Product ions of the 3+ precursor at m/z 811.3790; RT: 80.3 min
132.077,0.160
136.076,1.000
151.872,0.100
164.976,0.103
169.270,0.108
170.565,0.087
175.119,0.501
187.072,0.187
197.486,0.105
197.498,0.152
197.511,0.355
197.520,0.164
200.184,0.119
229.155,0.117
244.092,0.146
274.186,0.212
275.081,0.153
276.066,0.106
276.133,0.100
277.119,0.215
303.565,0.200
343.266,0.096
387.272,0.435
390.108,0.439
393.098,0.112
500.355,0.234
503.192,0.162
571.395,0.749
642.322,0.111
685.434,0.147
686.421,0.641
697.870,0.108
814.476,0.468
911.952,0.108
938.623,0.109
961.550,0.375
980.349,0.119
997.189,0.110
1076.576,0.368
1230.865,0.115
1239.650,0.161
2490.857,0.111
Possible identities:
* NC(cam)DLFEEVGEYDFQN(deam)ALIVR: 0.80
* NC(cam)DLFEEVGEYDFQ(deam)NALIVR: 0.15
Too few site-determining ions to place the modification firmly.
Species: Equus caballus; Neutral mass: 2431.115 Da
Peaks accounted for under the best match:
132.077,0.160 <?>
136.076,1.000 <imm Y>
151.872,0.100 <?>
164.976,0.103 <?>
169.270,0.108 <?>
170.565,0.087 <?>
175.119,0.501 <y1>
187.072,0.187 <internal GE>
197.486,0.105 <?>
197.498,0.152 <?>
197.511,0.355 <?>
197.520,0.164 <?>
200.184,0.119 <?>
229.155,0.117 <?>
244.092,0.146 <internal QN(deam)>
274.186,0.212 <y2>
275.081,0.153 <b2>
276.066,0.106 <internal C(cam)D>
276.133,0.100 <internal FQ>
277.119,0.215 <internal FE>
303.565,0.200 <?>
343.266,0.096 <?>
387.272,0.435 <y3>
390.108,0.439 <b3>
393.098,0.112 <?>
500.355,0.234 <y4>
503.192,0.162 <b4>
571.395,0.749 <y5>
642.322,0.111 <?>
685.434,0.147 <?>
686.421,0.641 <y6>
697.870,0.108 <?>
814.476,0.468 <y7>
911.952,0.108 <?>
938.623,0.109 <?>
961.550,0.375 <y8>
980.349,0.119 <?>
997.189,0.110 <?>
1076.576,0.368 <y9>
1230.865,0.115 <?>
1239.650,0.161 <y10>
2490.857,0.111 <?>

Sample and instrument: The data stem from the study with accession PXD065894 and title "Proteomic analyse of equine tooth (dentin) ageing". This one is from Equus caballus. Sample details: material: dentin. Enzyme used for proteolysis: trypsin. Run on Q Exactive HF.